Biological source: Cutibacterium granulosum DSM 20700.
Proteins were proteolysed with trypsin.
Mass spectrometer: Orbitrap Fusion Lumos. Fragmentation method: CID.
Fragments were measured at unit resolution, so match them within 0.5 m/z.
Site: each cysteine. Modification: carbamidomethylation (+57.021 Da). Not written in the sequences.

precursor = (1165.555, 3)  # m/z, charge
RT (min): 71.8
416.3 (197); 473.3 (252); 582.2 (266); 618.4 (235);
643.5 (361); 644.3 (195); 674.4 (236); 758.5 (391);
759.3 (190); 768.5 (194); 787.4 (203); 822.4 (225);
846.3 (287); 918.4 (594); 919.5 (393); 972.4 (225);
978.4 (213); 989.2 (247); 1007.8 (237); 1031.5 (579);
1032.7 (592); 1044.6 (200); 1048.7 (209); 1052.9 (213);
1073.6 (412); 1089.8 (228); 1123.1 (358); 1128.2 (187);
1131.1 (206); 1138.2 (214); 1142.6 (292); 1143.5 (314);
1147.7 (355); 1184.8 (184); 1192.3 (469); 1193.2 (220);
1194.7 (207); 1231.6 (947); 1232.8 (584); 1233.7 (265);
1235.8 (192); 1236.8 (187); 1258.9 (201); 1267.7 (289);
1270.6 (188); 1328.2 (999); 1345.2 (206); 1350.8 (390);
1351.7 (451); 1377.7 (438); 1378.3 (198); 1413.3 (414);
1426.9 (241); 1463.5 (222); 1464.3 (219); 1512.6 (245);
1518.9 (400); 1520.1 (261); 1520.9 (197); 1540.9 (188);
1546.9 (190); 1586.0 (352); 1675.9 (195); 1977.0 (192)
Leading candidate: SKDIETIGYDIDPEVSDVSSIAELCDGLGSGPR - 90%
Modified residues: only the fixed ones; Chemical formula: C147H236N38O58S; Monoisotopic mass: 3493.6406 Da; Explained intensity: 39%; Backbone bonds with an ion: 14 of 32; Protein match: 6-phosphogluconate dehydrogenase (L860_08305, A0A9X5LTU2); Protein's organism: Cutibacterium granulosum; Precursor neutral mass: 3493.643 Da; Order not shown by the fragments: S1-T6, G8-I11, P13-V15, S16-V18, S20-I21, A22-E23, G27-L28, S30-R33
Peak identities: y4 = 416.3; y5 = 473.3; b11(2+) = 618.4; y7 = 643.5; y7+i = 644.3; b6 = 674.4; y8 = 758.5; y8+i = 759.3; b7 = 787.4; y9 = 918.4; y9+i = 919.5; b18(2+) = 989.2; y10 = 1031.5; b19(2+) = 1032.7; y11-H2O = 1142.6; y12 = 1231.6; y24-H2O(2+) or b11 = 1235.8; b12 = 1350.8; b26(2+) = 1426.9; y15 = 1518.9; b15 = 1675.9; b18 = 1977.0